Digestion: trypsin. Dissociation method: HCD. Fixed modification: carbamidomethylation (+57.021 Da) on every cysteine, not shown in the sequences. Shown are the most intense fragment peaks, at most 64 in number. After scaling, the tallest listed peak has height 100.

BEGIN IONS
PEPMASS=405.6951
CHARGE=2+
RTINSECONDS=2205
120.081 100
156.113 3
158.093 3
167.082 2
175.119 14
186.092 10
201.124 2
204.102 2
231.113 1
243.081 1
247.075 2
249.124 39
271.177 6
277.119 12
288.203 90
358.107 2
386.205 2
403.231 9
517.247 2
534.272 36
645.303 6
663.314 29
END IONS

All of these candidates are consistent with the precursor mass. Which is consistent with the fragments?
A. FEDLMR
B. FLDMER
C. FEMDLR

Pick C, FEMDLR. Number of matched b and y ions: 4 for A, 2 for B and 6 for C.

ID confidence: 99%
Explained peaks:
120.081 Imm-F
158.093 y1-NH3
175.119 y1
247.075 int(MD)
249.124 a2
271.177 y2-NH3
277.119 b2
288.203 y2
386.205 y3-NH3
403.231 y3
517.247 y4-NH3
534.272 y4
645.303 y5-H2O
663.314 y5